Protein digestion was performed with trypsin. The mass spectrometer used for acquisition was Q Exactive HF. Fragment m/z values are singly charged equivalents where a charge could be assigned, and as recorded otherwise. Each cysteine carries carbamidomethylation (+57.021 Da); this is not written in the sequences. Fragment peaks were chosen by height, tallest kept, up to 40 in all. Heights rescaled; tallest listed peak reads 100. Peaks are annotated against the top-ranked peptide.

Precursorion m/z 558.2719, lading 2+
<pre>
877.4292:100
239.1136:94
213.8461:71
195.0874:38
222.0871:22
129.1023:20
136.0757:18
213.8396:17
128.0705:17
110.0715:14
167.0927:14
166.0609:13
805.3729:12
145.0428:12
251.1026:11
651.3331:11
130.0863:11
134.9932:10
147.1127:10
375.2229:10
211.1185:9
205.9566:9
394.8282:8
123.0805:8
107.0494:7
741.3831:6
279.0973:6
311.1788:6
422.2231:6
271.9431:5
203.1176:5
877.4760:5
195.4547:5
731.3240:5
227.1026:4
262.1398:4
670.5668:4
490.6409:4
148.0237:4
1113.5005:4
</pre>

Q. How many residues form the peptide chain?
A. Its length is 9 residues.

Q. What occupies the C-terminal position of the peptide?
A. K = lysine.

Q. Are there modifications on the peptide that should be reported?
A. None.

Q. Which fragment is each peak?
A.
imm(H)	110.0715
y1-H2O	129.1023
y1-NH3	130.0863
y1	147.1127
a2	211.1185
int. PE	227.1026
b2	239.1136
y2	262.1398
y3	375.2229
y5	651.3331
int. PEFEID	731.3240
y7	877.4292

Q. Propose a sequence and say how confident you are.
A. THPEFEIDK
Match confidence: 99%

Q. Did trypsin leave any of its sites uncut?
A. It has none.

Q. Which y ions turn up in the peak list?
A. y1, y2, y3, y5 and y7.

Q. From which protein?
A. Slr1619 protein (slr1619, P72897), residues 221 to 229.